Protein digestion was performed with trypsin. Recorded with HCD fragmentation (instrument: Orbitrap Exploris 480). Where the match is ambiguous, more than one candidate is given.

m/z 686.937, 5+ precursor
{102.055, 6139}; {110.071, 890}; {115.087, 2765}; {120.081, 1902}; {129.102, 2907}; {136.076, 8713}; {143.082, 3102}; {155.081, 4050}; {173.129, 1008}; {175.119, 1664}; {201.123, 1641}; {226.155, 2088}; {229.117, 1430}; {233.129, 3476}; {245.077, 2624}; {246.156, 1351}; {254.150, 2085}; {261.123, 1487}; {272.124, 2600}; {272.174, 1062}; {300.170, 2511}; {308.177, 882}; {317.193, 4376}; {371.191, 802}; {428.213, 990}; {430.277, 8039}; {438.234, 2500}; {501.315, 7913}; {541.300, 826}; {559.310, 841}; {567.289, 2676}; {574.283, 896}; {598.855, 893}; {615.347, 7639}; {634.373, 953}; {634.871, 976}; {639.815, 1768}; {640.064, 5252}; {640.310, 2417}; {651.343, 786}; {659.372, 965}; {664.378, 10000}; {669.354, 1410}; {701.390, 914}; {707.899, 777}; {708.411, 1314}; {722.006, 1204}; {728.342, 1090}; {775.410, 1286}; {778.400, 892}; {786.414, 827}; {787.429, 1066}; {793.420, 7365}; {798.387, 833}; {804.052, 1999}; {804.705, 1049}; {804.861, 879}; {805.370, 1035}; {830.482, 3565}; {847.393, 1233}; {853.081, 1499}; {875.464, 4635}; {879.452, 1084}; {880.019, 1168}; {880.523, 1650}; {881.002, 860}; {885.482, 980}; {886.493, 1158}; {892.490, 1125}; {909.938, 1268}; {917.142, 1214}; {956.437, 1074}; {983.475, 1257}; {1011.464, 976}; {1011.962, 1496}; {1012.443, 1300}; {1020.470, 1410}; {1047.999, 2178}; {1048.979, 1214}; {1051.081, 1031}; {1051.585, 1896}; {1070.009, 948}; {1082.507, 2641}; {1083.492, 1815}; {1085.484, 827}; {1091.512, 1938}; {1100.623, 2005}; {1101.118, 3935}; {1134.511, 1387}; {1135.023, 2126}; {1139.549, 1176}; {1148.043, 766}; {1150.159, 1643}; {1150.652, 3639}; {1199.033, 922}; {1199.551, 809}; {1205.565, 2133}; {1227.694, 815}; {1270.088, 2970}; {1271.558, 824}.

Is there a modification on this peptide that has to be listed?
No, none.

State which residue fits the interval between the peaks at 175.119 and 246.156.
The match is alanine (A): gap 71.037, residue mass 71.037.

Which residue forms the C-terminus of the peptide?
It is arginine (R).

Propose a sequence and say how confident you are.
* AAEVQNNQDNHHHLPLFESIDEVEYAIAAR (prob. 0.99)

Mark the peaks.
102.055: imm(E), 110.071: imm(H), 115.087: a2+, 120.081: imm(F), 136.076: imm(Y), 143.082: b2+, 173.129: internal SI-CO, 175.119: y1+, 201.123: internal SI, 229.117: internal EV, 245.077: internal DE, 246.156: y2+, 272.124: b3+, 300.170: y3-NH3+, 317.193: y3+, 371.191: b4+, 428.213: internal AEVQ, 430.277: y4+, 438.234: y8-NH3++, 501.315: y5+, 664.378: y6+, 775.410: y7-H2O+, 793.420: y7+, 798.387: y14-NH3++, 804.052: b21+++, 804.861: b14++, 805.370: b14++ iso1, 875.464: y8-NH3+, 892.490: y8+, 909.938: b16++, 983.475: b17++, 1047.999: b18++, 1082.507: b19-H2O++, 1091.512: b19++, 1148.043: b20++, 1205.565: b21++, 1270.088: b22++

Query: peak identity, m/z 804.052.
Identity of m/z 804.052: b21+++ - the first 21 residues (AAEVQNNQDNHHHLPLFESID), charge 3+.

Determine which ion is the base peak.
Assignment for m/z 664.378: y6+, i.e. the last 6 residues (YAIAAR), charge 1+.